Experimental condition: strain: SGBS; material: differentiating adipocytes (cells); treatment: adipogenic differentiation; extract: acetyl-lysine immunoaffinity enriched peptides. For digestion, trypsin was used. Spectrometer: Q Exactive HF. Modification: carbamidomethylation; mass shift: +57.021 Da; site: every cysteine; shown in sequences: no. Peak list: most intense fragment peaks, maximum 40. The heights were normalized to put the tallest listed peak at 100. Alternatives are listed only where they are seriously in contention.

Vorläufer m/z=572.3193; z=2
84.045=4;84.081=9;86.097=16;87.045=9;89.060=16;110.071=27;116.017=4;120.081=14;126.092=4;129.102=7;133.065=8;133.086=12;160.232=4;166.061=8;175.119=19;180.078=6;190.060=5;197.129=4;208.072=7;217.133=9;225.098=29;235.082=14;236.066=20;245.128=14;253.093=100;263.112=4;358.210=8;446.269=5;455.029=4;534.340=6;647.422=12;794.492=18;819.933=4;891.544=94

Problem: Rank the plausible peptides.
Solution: DHPFIFLVR 0.99

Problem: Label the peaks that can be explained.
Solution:
175.12 y1+
534.34 y4+
647.42 y5+
794.49 y6+
891.54 y7+
253.09 b2+
235.08 b2-H2O+
225.10 a2+
217.13 int(PF-CO)
245.13 int(PF)
358.21 int(PFI)
86.10 immonium L/I
110.07 immonium H
120.08 immonium F